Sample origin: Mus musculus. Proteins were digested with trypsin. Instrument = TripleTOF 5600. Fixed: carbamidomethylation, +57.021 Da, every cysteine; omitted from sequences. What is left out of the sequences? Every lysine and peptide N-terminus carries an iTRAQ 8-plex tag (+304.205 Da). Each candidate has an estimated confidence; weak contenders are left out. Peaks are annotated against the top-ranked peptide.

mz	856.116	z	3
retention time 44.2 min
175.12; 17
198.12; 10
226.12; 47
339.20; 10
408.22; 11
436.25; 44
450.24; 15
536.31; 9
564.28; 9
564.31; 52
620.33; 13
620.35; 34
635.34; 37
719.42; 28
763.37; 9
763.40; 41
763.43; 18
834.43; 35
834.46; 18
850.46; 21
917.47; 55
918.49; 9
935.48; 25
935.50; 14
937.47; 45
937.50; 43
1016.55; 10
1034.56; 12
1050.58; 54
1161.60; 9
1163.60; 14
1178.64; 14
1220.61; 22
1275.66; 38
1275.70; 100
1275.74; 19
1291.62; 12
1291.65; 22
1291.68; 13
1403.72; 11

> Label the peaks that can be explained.
175.12 y(1), 450.24 y(3), 620.35 y(5), 719.42 y(6), 850.46 y(7), 937.50 y(8), 1050.58 y(9), 1178.64 y(10), 1275.70 y(11), 436.25 b(1), 564.31 b(2), 635.34 b(3), 763.40 b(4), 834.46 b(5), 935.50 b(6), 1034.56 b(7), 1163.60 b(8), 1220.61 b(9), 1291.65 b(10), 1161.60 y(10)-NH3, 917.47 b(6)-H2O, 1016.55 b(7)-H2O, 536.31 a(2), 198.12 PQ-CO internal, 226.12 PQ internal

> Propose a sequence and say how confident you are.
MQAQATVEGAPQLSMVGLFQR
Estimated probability: 99%

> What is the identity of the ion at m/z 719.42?
m/z 719.42 is labelled y(6), which refers to the last 6 residues (VGLFQR), charge 1+.

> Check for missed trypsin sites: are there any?
None present.

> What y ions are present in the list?
y1, y3, y5, y6, y7, y8, y9, y10 and y11.

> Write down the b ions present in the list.
b1, b2, b3, b4, b5, b6, b7, b8, b9 and b10.